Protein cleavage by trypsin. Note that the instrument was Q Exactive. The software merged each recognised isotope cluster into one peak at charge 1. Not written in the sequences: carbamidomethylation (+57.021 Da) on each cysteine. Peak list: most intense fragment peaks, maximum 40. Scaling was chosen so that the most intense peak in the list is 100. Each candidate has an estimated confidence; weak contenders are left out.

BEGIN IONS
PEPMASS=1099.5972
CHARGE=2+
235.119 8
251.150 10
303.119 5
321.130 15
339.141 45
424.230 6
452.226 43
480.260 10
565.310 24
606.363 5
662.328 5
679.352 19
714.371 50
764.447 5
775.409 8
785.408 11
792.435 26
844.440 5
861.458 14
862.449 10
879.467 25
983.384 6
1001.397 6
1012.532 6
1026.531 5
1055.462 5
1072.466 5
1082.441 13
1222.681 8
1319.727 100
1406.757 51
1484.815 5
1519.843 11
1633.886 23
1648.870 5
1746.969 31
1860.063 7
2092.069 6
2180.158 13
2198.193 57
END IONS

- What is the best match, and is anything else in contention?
  NSHILNLSPPLNLAPHWFK, near certain

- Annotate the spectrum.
  480.260 [y3]; 714.371 [y5]; 785.408 [y6]; 1012.532 [y8]; 1222.681 [y10]; 1319.727 [y11]; 1406.757 [y12]; 1519.843 [y13]; 1633.886 [y14]; 1746.969 [y15]; 1860.063 [y16]; 339.141 [b3]; 452.226 [b4]; 565.310 [b5]; 679.352 [b6]; 792.435 [b7]; 879.467 [b8]; 1484.815 [b14]; 321.130 [b3-18]; 662.328 [b6-17]; 775.409 [b7-17]; 861.458 [b8-18]; 862.449 [b8-17]; 424.230 [a4]; 764.447 [a7]; 2198.193 [prec]; 235.119 [int(PH)]; 251.150 [int(HI)]; 606.363 [int(PPLNLA)]

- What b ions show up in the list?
  b3, b4, b5, b6, b7, b8 and b14.